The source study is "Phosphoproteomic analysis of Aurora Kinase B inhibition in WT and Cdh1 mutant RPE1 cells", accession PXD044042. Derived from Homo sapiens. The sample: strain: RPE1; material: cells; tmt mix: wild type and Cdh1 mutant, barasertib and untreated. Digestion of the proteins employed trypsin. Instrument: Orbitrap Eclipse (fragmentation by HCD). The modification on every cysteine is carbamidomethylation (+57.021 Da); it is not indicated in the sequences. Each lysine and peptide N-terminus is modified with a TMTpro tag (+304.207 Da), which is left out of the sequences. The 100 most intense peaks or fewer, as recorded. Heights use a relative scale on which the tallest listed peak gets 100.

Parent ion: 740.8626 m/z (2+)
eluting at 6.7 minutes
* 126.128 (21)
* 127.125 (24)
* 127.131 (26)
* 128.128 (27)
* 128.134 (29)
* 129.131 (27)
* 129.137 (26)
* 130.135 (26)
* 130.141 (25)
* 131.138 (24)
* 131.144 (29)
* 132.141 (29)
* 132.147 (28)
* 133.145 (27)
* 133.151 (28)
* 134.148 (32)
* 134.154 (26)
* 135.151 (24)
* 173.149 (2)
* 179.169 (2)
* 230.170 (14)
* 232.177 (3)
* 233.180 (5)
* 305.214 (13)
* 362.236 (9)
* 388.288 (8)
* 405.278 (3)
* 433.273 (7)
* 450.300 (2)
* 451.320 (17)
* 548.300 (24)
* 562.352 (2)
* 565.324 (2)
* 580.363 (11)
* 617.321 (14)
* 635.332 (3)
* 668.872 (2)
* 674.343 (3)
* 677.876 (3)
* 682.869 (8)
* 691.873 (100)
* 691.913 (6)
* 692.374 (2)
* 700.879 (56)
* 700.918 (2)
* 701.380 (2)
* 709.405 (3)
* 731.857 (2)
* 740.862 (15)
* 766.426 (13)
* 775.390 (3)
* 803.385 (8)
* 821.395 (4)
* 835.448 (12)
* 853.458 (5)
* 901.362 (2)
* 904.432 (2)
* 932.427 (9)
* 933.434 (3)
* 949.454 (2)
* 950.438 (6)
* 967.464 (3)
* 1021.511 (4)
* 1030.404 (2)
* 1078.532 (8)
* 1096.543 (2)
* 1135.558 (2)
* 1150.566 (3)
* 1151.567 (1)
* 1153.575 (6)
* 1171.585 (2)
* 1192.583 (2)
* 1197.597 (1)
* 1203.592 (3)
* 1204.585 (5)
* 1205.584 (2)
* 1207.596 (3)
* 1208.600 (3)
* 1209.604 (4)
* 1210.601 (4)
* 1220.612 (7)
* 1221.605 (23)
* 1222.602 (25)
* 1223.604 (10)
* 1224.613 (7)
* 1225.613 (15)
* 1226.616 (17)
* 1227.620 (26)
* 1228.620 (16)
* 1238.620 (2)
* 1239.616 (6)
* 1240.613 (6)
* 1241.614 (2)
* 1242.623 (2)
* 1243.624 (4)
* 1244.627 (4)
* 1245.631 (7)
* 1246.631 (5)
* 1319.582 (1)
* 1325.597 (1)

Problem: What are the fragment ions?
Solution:
691.873  prec-H3PO4++
134.148  reporter
128.134  reporter
131.144  reporter
132.141  reporter
132.147  reporter
133.151  reporter
129.131  reporter
133.145  reporter
128.128  reporter
130.135  reporter
127.131  reporter
134.154  reporter
129.137  reporter
130.141  reporter
135.151  reporter
127.125  reporter
131.138  reporter
548.300  b3
126.128  reporter
451.320  y1
740.862  prec++
617.321  b4-H3PO4
766.426  y4
305.214  cleaved tag
835.448  y5-H3PO4
580.363  y2
362.236  b1
932.427  b7-H3PO4
803.385  b6-H3PO4
433.273  b2
1021.511  y7-H3PO4
405.278  a2
674.343  b5-H3PO4
709.405  y3
933.434  b7-H3PO4 isotope
562.352  y2-H2O
731.857  prec-H2O++
692.374  prec-H3PO4++ isotope
1030.404  b7
901.362  b6

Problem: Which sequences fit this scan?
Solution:
1) GADS(ph)GEEK: 99%

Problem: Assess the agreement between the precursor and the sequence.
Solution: The theoretical m/z is 740.8625, which gives an error of +0.2 ppm.

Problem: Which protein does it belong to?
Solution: Protein PBDC1 (PBDC1, Q9BVG4), residues 194 to 201.